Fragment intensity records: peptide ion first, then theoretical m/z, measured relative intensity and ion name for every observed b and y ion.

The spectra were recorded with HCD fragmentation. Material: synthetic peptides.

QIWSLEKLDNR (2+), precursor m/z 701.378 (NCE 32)
175.119;70 (y(1)),
242.150;330 (b(2)),
289.162;999 (y(2)),
323.188;20 (y(5)²⁺),
404.189;130 (y(3)),
428.229;90 (b(3)),
444.251;40 (y(7)²⁺),
487.767;140 (y(8)²⁺),
515.261;40 (b(4)),
517.273;200 (y(4)),
580.807;480 (y(9)²⁺),
628.345;40 (b(5)),
637.349;120 (y(10)²⁺),
645.368;360 (y(5)),
757.388;40 (b(6)),
774.410;460 (y(6)),
887.495;330 (y(7)),
974.527;749 (y(8)),
1113.594;100 (b(9)),
1160.606;989 (y(9)),
1273.690;20 (y(10))

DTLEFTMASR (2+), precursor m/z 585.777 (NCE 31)
175.119;260 (y(1)),
217.082;260 (b(2)),
262.151;80 (y(2)),
330.166;80 (b(3)),
333.188;130 (y(3)),
459.209;90 (b(4)),
464.229;180 (y(4)),
528.263;60 (y(9)²⁺),
565.276;500 (y(5)),
712.345;999 (y(6)),
841.387;849 (y(7)),
954.471;350 (y(8))

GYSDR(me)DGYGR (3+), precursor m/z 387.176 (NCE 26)
175.119;10 (y(1)),
221.092;30 (b(2)),
232.140;10 (y(2)),
369.188;80 (y(6)²⁺),
426.702;60 (y(7)²⁺),
452.225;40 (y(4)),
470.218;999 (y(8)²⁺),
551.749;20 (y(9)²⁺),
567.252;20 (y(5)),
765.316;10 (b(7))

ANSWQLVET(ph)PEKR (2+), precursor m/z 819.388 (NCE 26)
175.119;290 (y(1)),
186.087;220 (b(2)),
273.119;300 (b(3)),
303.214;310 (y(2)),
459.199;180 (b(4)),
529.309;929 (y(4)),
587.257;230 (b(5)),
683.332;450 (y(10)²⁺),
700.341;320 (b(6)),
710.323;220 (y(5)),
726.848;370 (y(11)²⁺),
783.869;150 (y(12)²⁺),
799.410;190 (b(7)),
839.366;619 (y(6)),
938.434;929 (y(7)),
1051.518;999 (y(8)),
1179.577;220 (y(9))

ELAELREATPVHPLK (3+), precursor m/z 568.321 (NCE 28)
147.113;70 (y(1)),
243.134;110 (b(2)),
247.658;30 (y(4)²⁺),
260.197;20 (y(2)),
314.171;20 (b(3)),
345.719;440 (y(6)²⁺),
357.250;260 (y(3)),
396.242;50 (y(7)²⁺),
494.309;90 (y(4)),
507.267;20 (b(9)²⁺),
574.333;100 (y(10)²⁺),
593.377;50 (y(5)),
630.875;320 (y(11)²⁺),
673.857;10 (b(12)²⁺),
690.430;689 (y(6)),
695.396;290 (y(12)²⁺),
730.915;999 (y(13)²⁺),
778.925;20 (b(14)²⁺),
787.457;70 (y(14)²⁺),
791.477;90 (y(7)),
912.479;10 (b(8)),
1013.526;30 (b(9))

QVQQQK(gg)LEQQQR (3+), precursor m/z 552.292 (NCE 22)
175.119;120 (y(1)),
228.134;220 (b(2)),
280.151;60 (y(4)²⁺),
303.178;150 (y(2)),
344.672;90 (y(5)²⁺),
356.193;110 (b(3)),
401.214;150 (y(6)²⁺),
427.728;110 (b(6)²⁺),
431.236;310 (y(3)),
484.270;150 (b(7)²⁺),
522.283;539 (y(7)²⁺),
548.791;120 (b(8)²⁺),
559.295;689 (y(4)),
586.313;330 (y(8)²⁺),
612.310;160 (b(5)),
612.820;50 (b(9)²⁺),
650.342;450 (y(9)²⁺),
688.337;999 (y(5)),
714.371;689 (y(10)²⁺),
763.905;90 (y(11)²⁺),
801.421;440 (y(6)),
1043.559;40 (y(7))

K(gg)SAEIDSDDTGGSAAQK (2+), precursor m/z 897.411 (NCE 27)
147.113;80 (y(1)),
275.171;90 (y(2)),
330.177;290 (b(2)),
346.208;130 (y(3)),
401.214;300 (b(3)),
417.246;80 (y(4)),
530.257;410 (b(4)),
561.299;60 (y(6)),
618.321;110 (y(7)),
643.341;460 (b(5)),
719.368;210 (y(8)),
758.368;220 (b(6)),
834.395;130 (y(9)),
845.400;70 (b(7)),
949.422;110 (y(10)),
960.427;130 (b(8)),
1036.454;500 (y(11)),
1075.454;160 (b(9)),
1151.481;999 (y(12)),
1176.501;80 (b(10)),
1264.565;529 (y(13)),
1393.608;290 (y(14)),
1464.645;400 (y(15)),
1519.651;60 (b(15)),
1551.677;190 (y(16))

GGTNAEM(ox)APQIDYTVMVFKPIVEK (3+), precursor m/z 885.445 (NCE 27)
147.113;80 (y(1)),
216.098;130 (b(3)),
276.155;80 (y(2)),
330.141;40 (b(4)),
375.224;40 (y(3)),
401.178;200 (b(5)),
480.300;20 (y(8)²⁺),
530.221;80 (b(6)),
545.820;80 (y(9)²⁺),
585.361;280 (y(5)),
595.354;30 (y(10)²⁺),
677.256;90 (b(7)),
713.456;120 (y(6)),
748.293;150 (b(8)),
784.923;60 (y(13)²⁺),
841.465;30 (y(14)²⁺),
860.524;220 (y(7)),
905.495;40 (y(15)²⁺),
954.021;999 (y(16)²⁺),
959.592;150 (y(8)),
973.404;20 (b(10)),
989.540;370 (y(17)²⁺),
1063.057;270 (y(18)²⁺),
1090.633;240 (y(9)),
1127.578;240 (y(19)²⁺),
1163.097;100 (y(20)²⁺),
1189.701;90 (y(10)),
1201.515;30 (b(12)),
1290.749;70 (y(11)),
1453.812;50 (y(12)),
1568.839;100 (y(13)),
1681.923;40 (y(14)),
1907.035;20 (y(16))